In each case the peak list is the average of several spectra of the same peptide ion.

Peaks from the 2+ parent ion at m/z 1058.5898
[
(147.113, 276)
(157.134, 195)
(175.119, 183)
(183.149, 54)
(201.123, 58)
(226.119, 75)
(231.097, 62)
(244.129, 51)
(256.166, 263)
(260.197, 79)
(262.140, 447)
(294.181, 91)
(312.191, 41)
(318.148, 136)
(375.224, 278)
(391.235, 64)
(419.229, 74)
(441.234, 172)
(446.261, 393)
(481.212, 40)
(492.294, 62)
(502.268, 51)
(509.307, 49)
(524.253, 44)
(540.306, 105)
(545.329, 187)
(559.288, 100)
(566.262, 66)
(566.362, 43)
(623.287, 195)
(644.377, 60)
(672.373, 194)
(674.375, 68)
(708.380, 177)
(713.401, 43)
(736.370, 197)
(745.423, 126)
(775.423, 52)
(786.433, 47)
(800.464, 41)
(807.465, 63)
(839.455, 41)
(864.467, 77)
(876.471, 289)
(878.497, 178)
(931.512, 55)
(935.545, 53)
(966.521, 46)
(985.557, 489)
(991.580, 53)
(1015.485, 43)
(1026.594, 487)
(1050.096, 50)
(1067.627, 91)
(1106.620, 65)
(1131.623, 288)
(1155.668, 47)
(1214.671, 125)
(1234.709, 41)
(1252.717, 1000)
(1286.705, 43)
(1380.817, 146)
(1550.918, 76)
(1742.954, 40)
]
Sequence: ALAYM(+15.99)GLKPGIPLTEVAIDK [99%]
Modified residues: oxidation on M5; Elemental formula: C97H162N22O28S; Calculated monoisotopic mass: 2115.1650 Da; Share of listed intensity explained: 78%; Protein: 3-isopropylmalate dehydratase large subunit (leuC, P0A6A6); Taxon: Escherichia coli; Residues whose order the peaks leave open: A1-L2, G10-I11, P12-L13
Matched peaks:
147.113 y1
157.134 a2
231.097 int(TE)
244.129 y2-H2O
256.166 b3
262.140 y2
294.181 int(PLT-H2O)
312.191 int(PLT)
318.148 int(M(+15.99)GL)
375.224 y3
391.235 a4
419.229 b4
441.234 int(PLTE)
446.261 y4
481.212 int(YM(+15.99)GL)
502.268 b5-CH4SO
540.306 int(PLTEV)
545.329 y5
559.288 b6-CH4SO
566.262 b5
623.287 b6
672.373 b7-CH4SO
674.375 y6
708.380 a7
713.401 b14-NH3^2+
736.370 b7
775.423 y7
786.433 b15^2+
800.464 b8-CH4SO
864.467 b8
966.521 y18^2+
985.557 y9
1026.594 precursor-CH4SO^2+
1067.627 b11-CH4SO
1131.623 b11
1155.668 y11
1234.709 y12-H2O
1252.717 y12
1380.817 y13
1550.918 y15

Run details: Species sampled: Escherichia coli. For these spectra the fragmentation method was HCD.